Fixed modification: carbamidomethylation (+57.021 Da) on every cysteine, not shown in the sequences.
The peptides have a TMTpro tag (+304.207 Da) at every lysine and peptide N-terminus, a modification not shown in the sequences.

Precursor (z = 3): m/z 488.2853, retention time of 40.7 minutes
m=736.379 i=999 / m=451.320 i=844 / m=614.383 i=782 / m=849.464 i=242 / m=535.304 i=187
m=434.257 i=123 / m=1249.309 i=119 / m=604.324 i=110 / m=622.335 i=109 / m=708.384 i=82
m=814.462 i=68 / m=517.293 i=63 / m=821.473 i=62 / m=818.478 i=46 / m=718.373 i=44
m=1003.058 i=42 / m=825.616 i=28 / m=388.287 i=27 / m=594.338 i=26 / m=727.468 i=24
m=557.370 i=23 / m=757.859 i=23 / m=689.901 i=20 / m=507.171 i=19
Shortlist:
1. ETSNLYK: very high
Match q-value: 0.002
Identified fragments:
  434.26 b1
  451.32 y1
  517.29 b2-H2O
  535.30 b2
  594.34 a3
  604.32 b3-H2O
  614.38 y2
  622.34 b3
  708.38 a4
  718.37 b4-H2O
  727.47 y3
  736.38 b4
  821.47 a5
  849.46 b5

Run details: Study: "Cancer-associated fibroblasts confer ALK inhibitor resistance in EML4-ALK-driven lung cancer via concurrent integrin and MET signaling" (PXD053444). The sample under study is from Homo sapiens. Urea lysis, reduction/alkylation, Lys-C digestion, TMTpro 16-plex labelling, pooling, high-pH reversed-phase fractionation into 24 concatenated fractions; nanoLC C18 120-min gradient, Q Exactive HF-X, top-20 DDA. The sample: run type: fraction series; extract: whole proteome (no phospho-enrichment); tmt channels: vehicle (DMSO) or ALK inhibitor (AL1), monoculture or coculture with fibroblasts, 4 replicates each; fraction: 14.